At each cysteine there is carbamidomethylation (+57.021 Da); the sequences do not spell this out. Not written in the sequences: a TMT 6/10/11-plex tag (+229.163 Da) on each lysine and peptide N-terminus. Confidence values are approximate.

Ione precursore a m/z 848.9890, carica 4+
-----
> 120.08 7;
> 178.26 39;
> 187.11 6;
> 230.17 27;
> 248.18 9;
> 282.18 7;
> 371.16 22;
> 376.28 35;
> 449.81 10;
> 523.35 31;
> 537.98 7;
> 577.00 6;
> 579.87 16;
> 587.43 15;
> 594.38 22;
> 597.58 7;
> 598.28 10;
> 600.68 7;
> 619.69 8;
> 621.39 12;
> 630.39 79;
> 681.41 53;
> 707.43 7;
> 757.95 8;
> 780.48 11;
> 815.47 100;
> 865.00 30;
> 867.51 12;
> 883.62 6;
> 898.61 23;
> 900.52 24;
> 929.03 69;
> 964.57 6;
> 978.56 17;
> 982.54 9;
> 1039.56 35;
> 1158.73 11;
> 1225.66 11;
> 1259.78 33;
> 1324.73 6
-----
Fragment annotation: b11++ = 815.47, b7++ = 630.39, b14++ = 929.03, y4+ = 681.41, y1+ = 376.28, y8+ = 1039.56, b7+ = 1259.78, y2+ = 523.35, b12++ = 865.00, cleaved tag = 230.17, b13++ = 900.52, b4+ = 898.61, internal PGTD = 371.16, y3+ = 594.38, b15++ = 978.56, b6++ = 579.87, b1+ = 587.43, b7-H2O++ = 621.39, y6+ = 867.51, y5+ = 780.48, b6+ = 1158.73, y10+ = 1225.66, b4++ = 449.81, y7+ = 982.54, b10++ = 757.95, b9++ = 707.43, imm F = 120.08, y11+ = 1324.73, internal VS = 187.11
Possible sequences:
- KPTLPYTPGTDVAGVIVSVGDSVSAFK, probability 99%
Elemental formula: C147[13C]12H257N32[15N]3O45 | Matched intensity: 87% | Backbone bonds with an ion: 21 of 26 | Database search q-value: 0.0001 | Stretches of unproven order: P2-L4, P5-Y6, P8-G9, S18-V19

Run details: Sample: Cricetulus griseus. Recorded for this sample: tmt channels: CHO-K1-IgG cells, CHL-YN-IgG cells, lung tissue (triplicates); fraction: 24. Enzymatic digestion was performed using trypsin. Data were collected with HCD fragmentation on Orbitrap Fusion Lumos.